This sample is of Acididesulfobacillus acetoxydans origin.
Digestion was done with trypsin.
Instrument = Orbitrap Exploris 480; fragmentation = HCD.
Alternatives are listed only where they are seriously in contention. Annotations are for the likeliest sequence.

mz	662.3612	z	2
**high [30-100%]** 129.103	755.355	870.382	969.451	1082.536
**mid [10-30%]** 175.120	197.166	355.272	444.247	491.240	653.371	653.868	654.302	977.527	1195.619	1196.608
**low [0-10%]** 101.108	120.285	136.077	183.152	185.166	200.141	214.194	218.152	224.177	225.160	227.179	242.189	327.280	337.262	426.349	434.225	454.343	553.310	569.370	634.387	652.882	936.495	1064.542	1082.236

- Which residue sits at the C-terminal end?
  R, that is, arginine.

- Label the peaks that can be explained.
  101.108 = a1 | 136.077 = immonium Y | 175.120 = y1 | 214.194 = a2 | 224.177 = b2-H2O | 225.160 = b2-NH3 | 227.179 = internal II | 242.189 = b2 | 327.280 = a3 | 337.262 = b3-H2O | 355.272 = b3 | 426.349 = a4 | 434.225 = y4 | 454.343 = b4 | 491.240 = y5 | 569.370 = b5 | 654.302 = y6 | 755.355 = y7 | 870.382 = y8 | 969.451 = y9 | 1082.536 = y10 | 1195.619 = y11

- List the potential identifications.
  KIIVDTYGGMAR
Confidence: near certain, 99%
Other contenders: none found